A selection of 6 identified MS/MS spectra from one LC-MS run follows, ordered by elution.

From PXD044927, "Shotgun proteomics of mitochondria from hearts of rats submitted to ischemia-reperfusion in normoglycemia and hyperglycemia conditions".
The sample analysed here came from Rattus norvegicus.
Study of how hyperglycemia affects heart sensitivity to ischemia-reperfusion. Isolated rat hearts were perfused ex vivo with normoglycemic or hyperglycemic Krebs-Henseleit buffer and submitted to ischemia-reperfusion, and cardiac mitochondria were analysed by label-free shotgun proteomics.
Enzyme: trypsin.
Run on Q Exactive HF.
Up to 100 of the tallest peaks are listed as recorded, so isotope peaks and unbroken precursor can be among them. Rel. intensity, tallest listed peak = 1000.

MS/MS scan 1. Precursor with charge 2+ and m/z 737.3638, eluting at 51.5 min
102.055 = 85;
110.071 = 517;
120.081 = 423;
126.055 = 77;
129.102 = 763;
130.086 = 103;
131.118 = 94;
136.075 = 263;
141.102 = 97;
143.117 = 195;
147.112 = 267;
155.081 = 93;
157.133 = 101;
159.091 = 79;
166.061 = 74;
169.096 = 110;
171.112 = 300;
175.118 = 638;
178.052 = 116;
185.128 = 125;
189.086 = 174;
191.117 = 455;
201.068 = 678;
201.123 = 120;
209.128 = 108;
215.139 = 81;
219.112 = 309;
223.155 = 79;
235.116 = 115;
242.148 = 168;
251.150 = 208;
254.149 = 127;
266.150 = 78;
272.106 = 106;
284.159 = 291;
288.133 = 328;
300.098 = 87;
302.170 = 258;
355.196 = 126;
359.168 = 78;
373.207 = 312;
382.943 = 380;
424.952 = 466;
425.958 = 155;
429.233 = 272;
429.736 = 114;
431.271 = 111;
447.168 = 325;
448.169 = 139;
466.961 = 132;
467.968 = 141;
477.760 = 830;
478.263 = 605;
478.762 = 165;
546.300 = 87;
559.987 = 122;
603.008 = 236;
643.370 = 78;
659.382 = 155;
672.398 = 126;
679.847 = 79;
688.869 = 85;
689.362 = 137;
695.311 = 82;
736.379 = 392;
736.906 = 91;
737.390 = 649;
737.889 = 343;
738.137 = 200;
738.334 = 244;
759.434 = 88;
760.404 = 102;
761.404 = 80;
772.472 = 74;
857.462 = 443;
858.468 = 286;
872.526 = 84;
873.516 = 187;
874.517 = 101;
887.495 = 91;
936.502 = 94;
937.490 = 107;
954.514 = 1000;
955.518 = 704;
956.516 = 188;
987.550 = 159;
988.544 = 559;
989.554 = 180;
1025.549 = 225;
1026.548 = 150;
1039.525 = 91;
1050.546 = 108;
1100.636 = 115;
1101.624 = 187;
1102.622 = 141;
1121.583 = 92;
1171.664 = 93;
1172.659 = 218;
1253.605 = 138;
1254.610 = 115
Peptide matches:
#1 AFC[+125.0477]APPAYLTHR picked at isotope +2 99%
Share of listed intensity explained: 40% | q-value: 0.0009 | Order taken from the database: A1-F2, A7-H11
Explained peaks:
- 954.514: y8
- 477.760: y8(2+)
- 955.518: y8+i
- 175.118: y1
- 478.263: y8(2+)+i
- 110.071: Imm-H
- 191.117: a2
- 857.462: y7
- 120.081: Imm-F
- 447.168: b3
- 219.112: b2
- 858.468: y7+i
- 429.233: y7(2+)
- 136.075: Imm-Y
- 1025.549: y9
- 956.516: y8+2i
- 478.762: y8(2+)+2i
- 1026.548: y9+i
- 448.169: b3+i
- 1253.605: y10
- 1254.610: y10+i
- 429.736: y7(2+)+i
- 937.490: y8-NH3
- 760.404: y6
- 936.502: y8-H2O
- 761.404: y6+i
- 266.150: APP internal

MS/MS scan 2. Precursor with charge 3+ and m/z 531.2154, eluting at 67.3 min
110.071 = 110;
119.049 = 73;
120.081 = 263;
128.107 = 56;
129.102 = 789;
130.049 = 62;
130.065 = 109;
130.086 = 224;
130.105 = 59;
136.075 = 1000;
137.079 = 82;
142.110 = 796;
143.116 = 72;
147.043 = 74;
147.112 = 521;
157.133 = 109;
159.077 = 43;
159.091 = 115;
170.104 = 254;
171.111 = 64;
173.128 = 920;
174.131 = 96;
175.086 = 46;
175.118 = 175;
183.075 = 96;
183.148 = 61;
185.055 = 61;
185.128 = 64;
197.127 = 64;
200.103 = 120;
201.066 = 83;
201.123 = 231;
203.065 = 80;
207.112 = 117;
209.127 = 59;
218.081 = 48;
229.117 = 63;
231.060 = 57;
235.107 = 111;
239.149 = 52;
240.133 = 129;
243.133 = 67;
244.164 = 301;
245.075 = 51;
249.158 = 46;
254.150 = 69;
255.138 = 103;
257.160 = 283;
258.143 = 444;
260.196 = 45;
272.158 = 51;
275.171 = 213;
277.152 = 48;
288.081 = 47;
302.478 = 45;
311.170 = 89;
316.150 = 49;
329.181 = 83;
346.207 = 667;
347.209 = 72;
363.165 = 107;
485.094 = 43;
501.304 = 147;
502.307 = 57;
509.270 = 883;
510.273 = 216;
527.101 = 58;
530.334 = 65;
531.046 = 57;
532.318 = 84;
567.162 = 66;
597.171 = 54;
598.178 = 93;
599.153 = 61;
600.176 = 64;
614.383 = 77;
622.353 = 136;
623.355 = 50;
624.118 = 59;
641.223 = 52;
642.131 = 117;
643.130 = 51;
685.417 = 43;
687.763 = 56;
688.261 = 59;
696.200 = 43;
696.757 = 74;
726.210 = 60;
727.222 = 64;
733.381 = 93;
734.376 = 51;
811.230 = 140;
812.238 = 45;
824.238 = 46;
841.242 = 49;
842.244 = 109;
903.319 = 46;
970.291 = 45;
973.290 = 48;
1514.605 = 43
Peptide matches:
#1 SIDDLEDELYAQK with an iron(III) ion in place of three protons (+52.911 Da); the site is not settled 90%
Explained peaks:
- 136.075: Imm-Y
- 173.128: a2
- 509.270: y4
- 129.102: y1-H2O
- 346.207: y3
- 147.112: y1
- 258.143: y2-NH3
- 257.160: y2-H2O
- 201.123: b2
- 130.086: y1-NH3
- 510.273: y4+i
- 275.171: y2
- 622.353: y5
- 200.103: AQ internal
- 207.112: YA-CO internal
- 235.107: YA internal
- 363.165: YAQ internal
- 255.138: y4(2+)
- 174.131: a2+i
- 733.381: y6-H2O
- 329.181: y3-NH3
- 137.079: Imm-Y+i
- 347.209: y3+i
- 243.133: LE internal
- 229.117: ID internal
- 726.210: b6
- 597.171: b5
- 245.075: ED internal
- 623.355: y5+i
- 316.150: b3
- 841.242: b7
- 277.152: LY internal
- 249.158: LY-CO internal

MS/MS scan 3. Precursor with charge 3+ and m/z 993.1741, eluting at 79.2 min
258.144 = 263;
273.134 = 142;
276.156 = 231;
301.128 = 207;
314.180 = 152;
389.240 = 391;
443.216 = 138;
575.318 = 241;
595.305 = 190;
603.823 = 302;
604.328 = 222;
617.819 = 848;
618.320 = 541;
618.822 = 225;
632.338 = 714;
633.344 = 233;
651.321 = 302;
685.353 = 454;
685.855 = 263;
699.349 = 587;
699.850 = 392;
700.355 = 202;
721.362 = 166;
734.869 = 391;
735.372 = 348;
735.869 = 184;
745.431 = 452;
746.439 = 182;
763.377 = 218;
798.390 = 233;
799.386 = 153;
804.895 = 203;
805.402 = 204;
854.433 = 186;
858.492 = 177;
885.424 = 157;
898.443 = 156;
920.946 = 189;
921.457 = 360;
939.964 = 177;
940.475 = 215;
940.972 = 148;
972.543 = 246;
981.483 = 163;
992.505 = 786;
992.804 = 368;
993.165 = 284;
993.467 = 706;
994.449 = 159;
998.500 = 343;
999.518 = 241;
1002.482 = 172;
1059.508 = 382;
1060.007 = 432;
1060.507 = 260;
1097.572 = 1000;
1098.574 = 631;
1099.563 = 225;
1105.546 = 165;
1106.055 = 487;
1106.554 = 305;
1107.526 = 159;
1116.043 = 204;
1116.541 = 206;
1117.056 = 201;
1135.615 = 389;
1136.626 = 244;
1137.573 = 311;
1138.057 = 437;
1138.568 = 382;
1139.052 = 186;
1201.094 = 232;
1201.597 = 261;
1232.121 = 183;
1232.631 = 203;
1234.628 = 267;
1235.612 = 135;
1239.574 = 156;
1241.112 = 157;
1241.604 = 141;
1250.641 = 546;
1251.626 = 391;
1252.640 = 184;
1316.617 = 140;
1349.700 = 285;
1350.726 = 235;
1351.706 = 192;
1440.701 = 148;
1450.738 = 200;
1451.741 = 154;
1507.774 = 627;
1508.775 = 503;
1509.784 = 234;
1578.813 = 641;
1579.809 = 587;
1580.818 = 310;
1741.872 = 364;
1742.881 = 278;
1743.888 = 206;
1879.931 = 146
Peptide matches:
#1 GKQEAHFSLVHYAGTVDYNILGWLEK picked at isotope +2 99%
Share of listed intensity explained: 69% | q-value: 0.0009 | Order taken from the database: G1-Q3, A5-H6, E25-K26
Explained peaks:
- 1097.572: b10
- 617.819: b11(2+)
- 992.505: precursor(3+)
- 632.338: y5
- 1578.813: y14
- 1098.574: b10+i
- 1507.774: y13
- 699.349: b12(2+)
- 1579.809: y14+i
- 1250.641: y10
- 618.320: b11(2+)+i
- 1508.775: y13+i
- 745.431: y6
- 1060.007: b19(2+)+i
- 699.850: b12(2+)+i
- 389.240: y3
- 734.869: b13(2+)
- 1135.615: y9
- 1059.508: b19(2+)
- 1741.872: y15
- 735.372: b13(2+)+i
- 998.500: b9
- 1580.818: y14+2i
- 651.321: b6
- 1349.700: y11
- 1742.881: y15+i
- 1234.628: b11
- 258.144: y2-H2O
- 1201.597: b22(2+)+i
- 1060.507: b19(2+)+2i
- 972.543: y8
- 1136.626: y9+i
- 575.318: y4
- 1509.784: y13+2i
- 633.344: y5+i
- 798.390: b7
- 1201.094: b22(2+)
- 276.156: y2
- 618.822: b11(2+)+2i
- 763.377: b14(2+)
- 301.128: HY internal
- 1116.541: b20(2+)+i
- 1743.888: y15+2i
- 805.402: b15-H2O(2+)+i
- 1116.043: b20(2+)
- 804.895: b15-H2O(2+)
- 700.355: b12(2+)+2i
- 1450.738: y12
- 920.946: b17(2+)
- 854.433: b16-H2O(2+)
- 735.869: b13(2+)+2i
- 746.439: y6+i
- 939.964: y16(2+)
- 858.492: y7
- 1002.482: b18(2+)
- 981.483: b9-NH3
- 1107.526: b20-NH3(2+)
- 885.424: b8
- 1451.741: y12+i
- 799.386: b7+i
- 314.180: b3
- 273.134: HY-CO internal
- 443.216: b4

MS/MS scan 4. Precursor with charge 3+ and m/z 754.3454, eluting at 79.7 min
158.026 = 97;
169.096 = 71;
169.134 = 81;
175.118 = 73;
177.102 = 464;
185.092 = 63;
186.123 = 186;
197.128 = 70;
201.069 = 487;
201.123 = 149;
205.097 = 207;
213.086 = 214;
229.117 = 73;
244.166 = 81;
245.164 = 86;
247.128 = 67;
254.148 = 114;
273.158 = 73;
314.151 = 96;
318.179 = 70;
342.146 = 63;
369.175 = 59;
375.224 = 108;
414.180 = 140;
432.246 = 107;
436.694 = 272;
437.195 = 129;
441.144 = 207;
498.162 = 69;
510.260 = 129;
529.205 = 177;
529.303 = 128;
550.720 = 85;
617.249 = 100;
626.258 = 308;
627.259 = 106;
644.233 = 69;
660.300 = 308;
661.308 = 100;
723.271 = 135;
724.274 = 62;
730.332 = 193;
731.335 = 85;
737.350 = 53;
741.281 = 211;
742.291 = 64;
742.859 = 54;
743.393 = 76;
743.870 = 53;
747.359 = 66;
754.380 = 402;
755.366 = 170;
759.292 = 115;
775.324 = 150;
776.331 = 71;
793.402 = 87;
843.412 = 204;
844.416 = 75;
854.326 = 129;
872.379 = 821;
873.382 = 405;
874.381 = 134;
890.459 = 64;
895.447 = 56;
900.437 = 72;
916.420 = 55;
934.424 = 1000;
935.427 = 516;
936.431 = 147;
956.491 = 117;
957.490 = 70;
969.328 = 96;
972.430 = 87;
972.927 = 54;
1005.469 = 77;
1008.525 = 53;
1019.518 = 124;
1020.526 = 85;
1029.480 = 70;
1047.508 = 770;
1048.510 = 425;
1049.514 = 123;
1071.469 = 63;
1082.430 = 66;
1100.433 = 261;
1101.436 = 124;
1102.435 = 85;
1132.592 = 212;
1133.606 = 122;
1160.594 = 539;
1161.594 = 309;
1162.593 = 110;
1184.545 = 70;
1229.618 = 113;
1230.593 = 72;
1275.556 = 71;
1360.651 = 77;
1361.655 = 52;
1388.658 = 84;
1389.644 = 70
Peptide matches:
#1 GFLTERDDILC[+125.0477]PDC[+125.0477]GKDI picked at isotope +1 99%
Share of listed intensity explained: 67% | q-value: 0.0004 | Order taken from the database: G1-F2, T4-D8, D17-I18
Explained peaks:
- 934.424: b8
- 872.379: y7
- 1047.508: b9
- 1160.594: b10
- 935.427: b8+i
- 177.102: a2
- 1048.510: b9+i
- 873.382: y7+i
- 1161.594: b10+i
- 626.258: PDC[+125.0477]GK internal
- 660.300: y5
- 436.694: y7(2+)
- 1100.433: y8
- 213.086: PD internal
- 1132.592: a10
- 741.281: PDC[+125.0477]GKD internal
- 441.144: C[+125.0477]PD internal
- 205.097: b2
- 186.123: GK internal
- 529.205: DC[+125.0477]GK internal
- 775.324: y6
- 936.431: b8+2i
- 414.180: C[+125.0477]GK internal
- 874.381: y7+2i
- 437.195: y7(2+)+i
- 1101.436: y8+i
- 1019.518: a9
- 1049.514: b9+2i
- 1162.593: b10+2i
- 375.224: y3
- 432.246: y4
- 627.259: PDC[+125.0477]GK internal+i
- 661.308: y5+i
- 314.151: LC[+125.0477]-CO internal
- 1102.435: y8+2i
- 550.720: y8(2+)
- 1020.526: a9+i
- 1388.658: b11
- 1360.651: a11
- 229.117: y2-H2O
- 776.331: y6+i
- 318.179: b3
- 498.162: PDC[+125.0477]G internal
- 247.128: y2
- 1082.430: y8-H2O
- 742.291: PDC[+125.0477]GKD internal+i
- 342.146: LC[+125.0477] internal
- 185.092: PD-CO internal
- 916.420: b8-H2O
- 1361.655: a11+i

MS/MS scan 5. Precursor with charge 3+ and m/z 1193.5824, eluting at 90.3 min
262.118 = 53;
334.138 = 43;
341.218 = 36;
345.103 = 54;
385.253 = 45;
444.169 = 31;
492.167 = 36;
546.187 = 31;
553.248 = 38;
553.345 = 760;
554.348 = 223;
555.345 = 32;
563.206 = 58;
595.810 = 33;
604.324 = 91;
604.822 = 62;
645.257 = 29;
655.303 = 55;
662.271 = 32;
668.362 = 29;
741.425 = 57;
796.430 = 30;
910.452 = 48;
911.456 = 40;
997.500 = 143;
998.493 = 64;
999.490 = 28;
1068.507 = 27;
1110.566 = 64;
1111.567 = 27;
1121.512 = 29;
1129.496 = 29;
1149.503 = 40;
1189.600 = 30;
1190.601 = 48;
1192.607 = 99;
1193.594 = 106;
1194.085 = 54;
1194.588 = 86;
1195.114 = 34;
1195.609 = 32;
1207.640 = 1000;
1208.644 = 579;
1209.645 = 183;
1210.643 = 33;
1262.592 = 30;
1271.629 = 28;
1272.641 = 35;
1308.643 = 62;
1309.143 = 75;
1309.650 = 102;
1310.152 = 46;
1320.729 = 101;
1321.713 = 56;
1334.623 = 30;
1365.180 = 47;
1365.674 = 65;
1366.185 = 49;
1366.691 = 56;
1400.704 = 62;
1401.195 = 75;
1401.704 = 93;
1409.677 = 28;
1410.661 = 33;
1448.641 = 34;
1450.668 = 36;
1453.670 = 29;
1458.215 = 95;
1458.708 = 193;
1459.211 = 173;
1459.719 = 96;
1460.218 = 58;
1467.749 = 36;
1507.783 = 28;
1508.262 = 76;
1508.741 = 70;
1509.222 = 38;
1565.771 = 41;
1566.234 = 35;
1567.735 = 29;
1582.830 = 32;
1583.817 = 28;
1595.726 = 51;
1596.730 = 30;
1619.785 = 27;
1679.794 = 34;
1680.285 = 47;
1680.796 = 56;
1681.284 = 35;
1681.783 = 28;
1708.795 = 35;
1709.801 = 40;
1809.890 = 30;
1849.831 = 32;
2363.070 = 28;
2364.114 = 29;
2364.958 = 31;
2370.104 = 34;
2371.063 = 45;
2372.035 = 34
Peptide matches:
#1 AFDNDVDALC[+125.0477]NLREFFNFLPLSNQDPAPIR picked at isotope +2 99%
Share of listed intensity explained: 72% | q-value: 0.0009 | Order taken from the database: A1-F2, N4-D5, C10-F18, P26-A27, P28-R30
Explained peaks:
- 1207.640: y11
- 553.345: y5
- 1208.644: y11+i
- 554.348: y5+i
- 1458.708: y24(2+)+i
- 1209.645: y11+2i
- 1459.211: y24(2+)+2i
- 997.500: y9
- 1309.650: y21(2+)+2i
- 1320.729: y12
- 1459.719: y24(2+)+3i
- 1458.215: y24(2+)
- 1401.704: y23(2+)+2i
- 604.324: y11(2+)
- 1401.195: y23(2+)+i
- 1309.143: y21(2+)+i
- 1365.674: y22(2+)+i
- 1110.566: y10
- 1308.643: y21(2+)
- 1400.704: y23(2+)
- 604.822: y11(2+)+i
- 563.206: b5
- 1366.691: y22(2+)+3i
- 1680.796: y28(2+)+2i
- 655.303: PLSNQD internal
- 345.103: DND internal
- 262.118: FN internal
- 1366.185: y22(2+)+2i
- 1190.601: y11-NH3
- 910.452: y8
- 1680.285: y28(2+)+i
- 1365.180: y22(2+)
- 1310.152: y21(2+)+3i
- 385.253: y3
- 334.138: b3
- 911.456: y8+i
- 492.167: FDND internal
- 2370.104: b19
- 1679.794: y28(2+)
- 1210.643: y11+3i
- 595.810: y11-NH3(2+)
- 662.271: b6
- 546.187: b5-NH3
- 444.169: DNDV internal
- 796.430: y7
- 645.257: b6-NH3
- 668.362: y6
- 1507.783: y25(2+)
- 1111.567: y10+i

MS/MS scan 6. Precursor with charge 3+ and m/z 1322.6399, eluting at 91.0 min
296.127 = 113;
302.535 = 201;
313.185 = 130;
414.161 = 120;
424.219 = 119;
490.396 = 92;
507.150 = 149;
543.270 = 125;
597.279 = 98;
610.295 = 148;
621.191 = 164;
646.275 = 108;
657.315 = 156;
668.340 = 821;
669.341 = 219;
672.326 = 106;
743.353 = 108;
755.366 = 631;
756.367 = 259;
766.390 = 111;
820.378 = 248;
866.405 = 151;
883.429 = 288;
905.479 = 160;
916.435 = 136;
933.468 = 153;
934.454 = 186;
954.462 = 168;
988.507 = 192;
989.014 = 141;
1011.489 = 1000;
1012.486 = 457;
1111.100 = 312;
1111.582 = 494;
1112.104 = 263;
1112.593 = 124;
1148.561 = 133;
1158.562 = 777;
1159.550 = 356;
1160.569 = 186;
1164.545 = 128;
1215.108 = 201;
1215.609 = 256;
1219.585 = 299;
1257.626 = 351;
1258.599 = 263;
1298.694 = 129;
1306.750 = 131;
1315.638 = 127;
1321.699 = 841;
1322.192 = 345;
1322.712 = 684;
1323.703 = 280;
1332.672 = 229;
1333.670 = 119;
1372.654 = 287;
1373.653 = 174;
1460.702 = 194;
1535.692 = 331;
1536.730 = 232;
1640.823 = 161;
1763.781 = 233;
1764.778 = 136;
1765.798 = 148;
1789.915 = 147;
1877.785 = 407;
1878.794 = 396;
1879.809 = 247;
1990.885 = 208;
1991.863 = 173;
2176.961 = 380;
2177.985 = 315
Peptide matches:
#1 DLDKANYLSQALQAGTVWINC[+125.0477]YDVFGAQSPFGGYK picked at isotope +1 98%
Share of listed intensity explained: 58% | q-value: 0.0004 | Order taken from the database: D1-A5, S9-Q10, G15-V17, P30-F31, G32-K35
Explained peaks:
- 1011.489: y10
- 668.340: y6
- 1158.562: y11
- 755.366: y7
- 1012.486: y10+i
- 1877.785: y16
- 1878.794: y16+i
- 2176.961: y18
- 1257.626: y12
- 1535.692: y14
- 1219.585: b11
- 883.429: y8
- 1372.654: y13
- 756.367: y7+i
- 820.378: b7
- 1879.809: y16+2i
- 1763.781: y15
- 1332.672: b12
- 669.341: y6+i
- 1990.885: y17
- 1460.702: b13
- 1373.653: y13+i
- 954.462: y9
- 621.191: NC[+125.0477]YD internal
- 657.315: b6
- 933.468: b8
- 866.405: y8-NH3
- 507.150: C[+125.0477]YD internal
- 610.295: b11(2+)
- 916.435: b8-NH3
- 1764.778: y15+i
- 1148.561: b10
- 313.185: QAL internal
- 1315.638: b12-NH3
- 543.270: b5
- 424.219: y4
- 1333.670: b12+i
- 766.390: b14(2+)